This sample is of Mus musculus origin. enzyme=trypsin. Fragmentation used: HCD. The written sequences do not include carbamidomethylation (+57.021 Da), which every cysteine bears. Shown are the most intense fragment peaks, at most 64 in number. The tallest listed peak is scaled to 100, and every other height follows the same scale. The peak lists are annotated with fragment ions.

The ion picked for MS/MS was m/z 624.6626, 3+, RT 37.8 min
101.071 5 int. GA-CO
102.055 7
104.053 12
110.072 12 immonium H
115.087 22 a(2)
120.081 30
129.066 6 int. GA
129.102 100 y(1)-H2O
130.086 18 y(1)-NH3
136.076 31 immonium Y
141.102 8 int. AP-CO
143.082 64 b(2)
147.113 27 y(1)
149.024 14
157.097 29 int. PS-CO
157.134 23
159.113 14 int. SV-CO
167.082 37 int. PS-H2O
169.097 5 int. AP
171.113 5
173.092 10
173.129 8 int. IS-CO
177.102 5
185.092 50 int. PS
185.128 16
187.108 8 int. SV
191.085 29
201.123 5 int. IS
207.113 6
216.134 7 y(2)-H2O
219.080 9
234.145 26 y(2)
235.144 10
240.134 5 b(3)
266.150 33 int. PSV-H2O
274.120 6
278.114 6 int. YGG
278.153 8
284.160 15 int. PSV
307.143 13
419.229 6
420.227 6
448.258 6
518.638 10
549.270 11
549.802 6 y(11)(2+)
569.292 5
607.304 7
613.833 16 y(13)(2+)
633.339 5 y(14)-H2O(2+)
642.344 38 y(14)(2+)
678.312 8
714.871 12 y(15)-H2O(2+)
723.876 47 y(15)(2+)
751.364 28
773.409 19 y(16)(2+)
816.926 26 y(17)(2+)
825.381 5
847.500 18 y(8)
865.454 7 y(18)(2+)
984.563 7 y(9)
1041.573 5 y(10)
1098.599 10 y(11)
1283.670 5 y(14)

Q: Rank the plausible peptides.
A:
1. AAPSVYGGAGGHGTRISVSK [0.99]

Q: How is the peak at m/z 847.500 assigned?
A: The ion y(8) accounts for m/z 847.500: the last 8 residues (GTRISVSK), charge 1+.